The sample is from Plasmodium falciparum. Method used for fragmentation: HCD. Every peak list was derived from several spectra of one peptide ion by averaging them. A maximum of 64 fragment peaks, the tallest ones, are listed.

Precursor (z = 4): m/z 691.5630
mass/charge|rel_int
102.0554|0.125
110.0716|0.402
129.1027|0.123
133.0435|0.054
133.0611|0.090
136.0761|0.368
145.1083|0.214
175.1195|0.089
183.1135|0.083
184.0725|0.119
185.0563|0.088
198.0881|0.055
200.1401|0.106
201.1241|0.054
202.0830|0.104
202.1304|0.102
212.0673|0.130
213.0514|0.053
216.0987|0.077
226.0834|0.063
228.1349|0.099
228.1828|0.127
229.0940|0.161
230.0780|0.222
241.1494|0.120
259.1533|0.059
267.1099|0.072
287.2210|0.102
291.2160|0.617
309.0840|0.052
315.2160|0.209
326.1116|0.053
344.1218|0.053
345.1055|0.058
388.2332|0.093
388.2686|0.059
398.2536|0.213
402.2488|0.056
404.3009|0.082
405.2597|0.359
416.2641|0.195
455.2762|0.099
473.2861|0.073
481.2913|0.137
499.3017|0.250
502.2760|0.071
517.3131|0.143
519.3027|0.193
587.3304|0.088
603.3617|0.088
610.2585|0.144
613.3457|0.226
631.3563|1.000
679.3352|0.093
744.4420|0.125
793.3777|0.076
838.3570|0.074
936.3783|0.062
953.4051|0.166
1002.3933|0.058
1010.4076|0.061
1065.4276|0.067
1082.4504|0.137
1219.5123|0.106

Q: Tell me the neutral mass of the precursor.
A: 2762.223 Da = 4 × (m/z − 1.00728).

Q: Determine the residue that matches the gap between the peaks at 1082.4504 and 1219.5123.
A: The observed gap, 137.0619, agrees with the residue mass of histidine (H), 137.0589.

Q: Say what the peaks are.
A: {"y1": 291.22, "y2": 405.26, "y3": 519.30, "y4": 679.34, "y5": 793.38, "y6": 953.41, "y7": 1082.45, "y8": 1219.51, "y8++": 610.26, "y12++": 838.36, "y15++": 1010.41, "b1": 202.13, "b2": 315.22, "b3": 416.26, "b4": 517.31, "b5": 631.36, "b6": 744.44, "y2-NH3": 388.23, "y3-NH3": 502.28, "y6-NH3": 936.38, "y7-NH3": 1065.43, "b3-H2O": 398.25, "b4-H2O": 499.30, "b5-H2O": 613.35, "a2": 287.22, "a3": 388.27, "a5": 603.36, "internal TN-H2O": 198.09, "internal NI-CO": 200.14, "internal ND-CO": 202.08, "internal TN": 216.10, "internal NI": 228.13, "internal NN": 229.09, "internal ND": 230.08, "internal HE": 267.11, "internal NDN": 344.12, "internal NDD": 345.11, "immonium E": 102.06, "immonium H": 110.07, "immonium C(cam)": 133.04, "tag ion": 145.11}

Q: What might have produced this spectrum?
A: [iTRAQ4plex]-GLTTNINDDNDNLHEC[Carbamidomethyl]NC[Carbamidomethyl]NNK[iTRAQ4plex] [99%]

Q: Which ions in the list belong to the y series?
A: y1, y2, y3, y4, y5, y6, y7, y8, y12 and y15.

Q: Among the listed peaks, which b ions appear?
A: b1, b2, b3, b4, b5 and b6.

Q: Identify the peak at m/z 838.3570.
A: Peak at m/z 838.3570, assigned y12++: the last 12 residues (NDNLHECNCNNK), charge 2+.